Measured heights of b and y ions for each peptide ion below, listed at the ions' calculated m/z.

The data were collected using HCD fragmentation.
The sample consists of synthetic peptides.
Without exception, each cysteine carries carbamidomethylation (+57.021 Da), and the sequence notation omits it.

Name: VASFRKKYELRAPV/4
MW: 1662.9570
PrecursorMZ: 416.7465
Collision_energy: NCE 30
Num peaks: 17
171.113 2 b2
215.139 4 y2
424.237 1 y7^2+
442.277 2 y4
460.270 3 b11^3+
469.614 2 y11^3+
483.949 4 b12^3+
488.285 2 y8^2+
498.624 30 y12^3+
516.300 8 b13^3+
522.303 100 y13^3+
555.361 8 y5
630.383 1 y10^2+
684.404 6 y6
703.917 4 y11^2+
747.433 4 y12^2+
847.467 5 y7

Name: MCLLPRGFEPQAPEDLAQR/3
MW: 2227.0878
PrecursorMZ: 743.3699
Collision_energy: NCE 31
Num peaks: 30
175.119 6 y1
292.078 38 b2
303.178 1 y2
374.215 5 y3
405.162 29 b3
414.715 46 y7^2+
450.233 5 y8^2+
487.299 21 y4
518.247 5 b4
552.770 4 b9^2+
562.788 12 y10^2+
601.296 1 b10^2+
602.326 17 y5
665.326 3 b11^2+
700.844 3 y12^2+
731.368 14 y6
771.400 1 b6
807.405 2 y14^2+
828.422 100 y7
855.932 48 y15^2+
899.458 32 y8
912.474 23 y16^2+
969.016 50 y17^2+
975.490 4 b8
1027.517 5 y9
1049.031 14 y18^2+
1104.533 42 b9
1124.569 12 y10
1329.644 5 b11
1400.681 11 y12

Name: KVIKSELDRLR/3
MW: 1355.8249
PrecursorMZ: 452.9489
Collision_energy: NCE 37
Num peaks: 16
175.119 38 y1
222.656 11 y3^2+
228.171 7 b2
288.203 15 y2
336.711 15 y5^2+
341.255 3 b3
401.233 3 y6^2+
444.304 23 y3
444.749 28 y7^2+
508.796 77 y8^2+
559.331 3 y4
565.338 100 y9^2+
614.872 72 y10^2+
672.415 3 y5
888.490 13 y7
1016.585 5 y8